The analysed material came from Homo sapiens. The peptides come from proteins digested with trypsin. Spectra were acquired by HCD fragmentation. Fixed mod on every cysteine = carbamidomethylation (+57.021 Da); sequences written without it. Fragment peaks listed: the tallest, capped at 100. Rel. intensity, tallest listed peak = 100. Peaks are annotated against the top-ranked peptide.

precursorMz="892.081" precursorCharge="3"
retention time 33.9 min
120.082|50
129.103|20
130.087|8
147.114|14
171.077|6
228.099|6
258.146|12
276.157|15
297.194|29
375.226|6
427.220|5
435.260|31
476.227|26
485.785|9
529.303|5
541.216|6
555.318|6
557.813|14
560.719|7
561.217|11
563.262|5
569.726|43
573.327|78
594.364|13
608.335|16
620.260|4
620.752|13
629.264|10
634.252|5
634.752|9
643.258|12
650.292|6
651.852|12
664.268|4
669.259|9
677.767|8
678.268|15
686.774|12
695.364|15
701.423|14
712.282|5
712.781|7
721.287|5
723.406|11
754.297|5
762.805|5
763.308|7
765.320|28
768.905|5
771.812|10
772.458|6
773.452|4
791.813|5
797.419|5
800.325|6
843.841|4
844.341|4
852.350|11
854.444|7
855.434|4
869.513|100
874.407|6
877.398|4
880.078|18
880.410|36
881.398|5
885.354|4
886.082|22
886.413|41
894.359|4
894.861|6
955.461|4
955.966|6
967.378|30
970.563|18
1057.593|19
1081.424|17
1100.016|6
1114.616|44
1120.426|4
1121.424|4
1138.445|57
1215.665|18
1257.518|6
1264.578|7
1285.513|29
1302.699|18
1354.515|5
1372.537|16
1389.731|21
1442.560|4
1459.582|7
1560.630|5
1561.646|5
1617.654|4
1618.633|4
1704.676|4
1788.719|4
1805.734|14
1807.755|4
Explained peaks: 120.082 -> F immonium, 129.103 -> y1-18, 130.087 -> y1-17, 147.114 -> y1, 258.146 -> y2-18, 276.157 -> y2, 297.194 -> internal PAK, 375.226 -> y3, 427.220 -> internal PTVE, 435.260 -> y8^2, 476.227 -> b4, 485.785 -> y9^2, 529.303 -> y10^2, 541.216 -> b10^2, 555.318 -> y5-18, 557.813 -> y11^2, 560.719 -> b11-18^2, 561.217 -> b11-17^2, 563.262 -> b5, 569.726 -> b11^2, 573.327 -> y5, 594.364 -> internal PAKPTV, 608.335 -> y12^2, 634.252 -> b12-18^2, 634.752 -> b12-17^2, 643.258 -> b12^2, 650.292 -> b6, 651.852 -> y13^2, 677.767 -> b13-18^2, 678.268 -> b13-17^2, 686.774 -> b13^2, 695.364 -> y14^2, 701.423 -> y6, 721.287 -> b14-18^2, 765.320 -> b7, 768.905 -> y15^2, 771.812 -> b15-18^2, 772.458 -> y7, 797.419 -> y16^2, 800.325 -> b16-18^2, 843.841 -> b17-18^2, 844.341 -> b17-17^2, 852.350 -> b8, 854.444 -> y17^2, 869.513 -> y8, 886.082 -> parent-18^3, 886.413 -> parent-17^3, 894.359 -> b18-18^2, 894.861 -> b18-17^2, 955.461 -> y19^2, 955.966 -> y19^2 iso1, 967.378 -> b9, 970.563 -> y9, 1057.593 -> y10, 1081.424 -> b10, 1100.016 -> y22^2, 1114.616 -> y11, 1120.426 -> b11-18, 1121.424 -> b11-17, 1138.445 -> b11, 1215.665 -> y12, 1257.518 -> a12, 1264.578 -> b25^2, 1285.513 -> b12, 1302.699 -> y13, 1372.537 -> b13, 1389.731 -> y14, 1442.560 -> b14-17, 1459.582 -> b14, 1560.630 -> b15, 1617.654 -> b16, 1704.676 -> b17, 1788.719 -> b18-17, 1805.734 -> b18
Putative IDs:
1. RFGDSSDSDNGFSSTGSTPAKPTVEK [very high, 99%]
Modified residues: none; Chemical formula: C111H172N32O45; Backbone bonds with an ion: 21 of 25; Species: Homo sapiens; Neutral mass: 2673.221 Da; Order not shown by the fragments: R1-D4, P22-T23